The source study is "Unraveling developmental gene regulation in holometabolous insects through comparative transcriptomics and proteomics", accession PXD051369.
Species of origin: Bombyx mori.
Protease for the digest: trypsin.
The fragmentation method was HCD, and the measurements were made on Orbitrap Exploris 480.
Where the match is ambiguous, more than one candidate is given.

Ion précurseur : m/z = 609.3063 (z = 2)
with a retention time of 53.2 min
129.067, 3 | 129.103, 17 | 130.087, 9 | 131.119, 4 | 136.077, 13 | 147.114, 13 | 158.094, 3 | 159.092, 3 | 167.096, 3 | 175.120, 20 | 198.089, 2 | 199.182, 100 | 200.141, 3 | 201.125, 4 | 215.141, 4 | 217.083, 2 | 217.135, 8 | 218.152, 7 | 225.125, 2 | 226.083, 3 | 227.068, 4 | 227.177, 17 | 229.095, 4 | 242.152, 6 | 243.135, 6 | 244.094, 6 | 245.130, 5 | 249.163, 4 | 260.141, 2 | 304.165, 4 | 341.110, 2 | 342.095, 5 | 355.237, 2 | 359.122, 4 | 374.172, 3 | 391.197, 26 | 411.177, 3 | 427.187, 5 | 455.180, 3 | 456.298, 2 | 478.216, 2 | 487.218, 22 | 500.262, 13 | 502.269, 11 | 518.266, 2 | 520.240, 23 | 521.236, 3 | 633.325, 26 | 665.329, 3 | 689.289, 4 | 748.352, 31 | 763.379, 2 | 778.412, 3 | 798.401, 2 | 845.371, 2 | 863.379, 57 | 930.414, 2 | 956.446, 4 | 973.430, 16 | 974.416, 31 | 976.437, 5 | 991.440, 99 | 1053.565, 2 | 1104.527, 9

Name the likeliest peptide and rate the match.
LIQDDLESER
How sure: 0.99

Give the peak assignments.
175.120 (y(1)), 304.165 (y(2)), 391.197 (y(3)), 520.240 (y(4)), 633.325 (y(5)), 748.352 (y(6)), 863.379 (y(7)), 991.440 (y(8)), 1104.527 (y(9)), 227.177 (b(2)), 355.237 (b(3)), 158.094 (y(1)-NH3), 374.172 (y(3)-NH3), 845.371 (y(7)-H2O), 973.430 (y(8)-H2O), 974.416 (y(8)-NH3), 487.218 (y(8)-H2O 2+), 199.182 (a(2)), 215.141 (internal LE-CO), 217.083 (internal ES), 225.125 (internal LE-H2O), 242.152 (internal IQ), 243.135 (internal LE), 244.094 (internal QD), 359.122 (internal QDD)

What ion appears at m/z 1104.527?
m/z 1104.527 = y(9); the last 9 residues (IQDDLESER), charge 1+.

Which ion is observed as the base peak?
m/z 199.182, ion a(2), the first 2 residues (LI), charge 1+, minus CO.

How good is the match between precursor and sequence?
From the calculated m/z, 609.3040, an error of +3.7 ppm follows.

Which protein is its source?
Paramyosin (100174848, B3VTP0), residues 42 to 51.